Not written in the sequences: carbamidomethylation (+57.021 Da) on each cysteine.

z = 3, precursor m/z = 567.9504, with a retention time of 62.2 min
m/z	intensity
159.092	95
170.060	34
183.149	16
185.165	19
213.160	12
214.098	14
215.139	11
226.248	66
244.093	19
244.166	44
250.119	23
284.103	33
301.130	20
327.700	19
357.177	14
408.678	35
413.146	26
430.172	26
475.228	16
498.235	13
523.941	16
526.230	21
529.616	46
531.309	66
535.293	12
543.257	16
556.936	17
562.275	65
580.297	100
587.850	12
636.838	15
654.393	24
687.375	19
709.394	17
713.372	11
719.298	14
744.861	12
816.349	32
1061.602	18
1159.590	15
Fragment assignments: immonium W = 159.09; internal NE = 244.09; y2 = 244.17; b2-17 = 284.10; b2 = 301.13; y6^2 = 327.70; internal NEI = 357.18; b3-17 = 413.15; b3 = 430.17; y8^2 = 475.23; b4-17 = 526.23; y10-98^2 = 531.31; precursor-98^3 = 535.29; b4 = 543.26; precursor-17^3 = 562.28; y10^2 = 580.30; y11-98^2 = 587.85; y11^2 = 636.84; y6 = 654.39; y13-98^2 = 709.39; y10-98 = 1061.60; y10 = 1159.59
Call: WNEIPIQS[Phospho]PNAKPK
Posterior probability: 99%
Runners-up: n/a
Modifications: phosphorylation on S8
Monoisotopic mass: 1700.8287 Da
Bond coverage: 6 of 13
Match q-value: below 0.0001

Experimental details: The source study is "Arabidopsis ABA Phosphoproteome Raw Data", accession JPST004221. Origin (species): Arabidopsis thaliana. The sample: strain: Col-0; genotype: wild type; material: root; treatment: abscisic acid (ABA); dose: 50 µM; time: 0 min; extract: phosphopeptide enrichment (HAMMOC). Digestion: trypsin. Instrument: Q Exactive; fragmentation: HCD.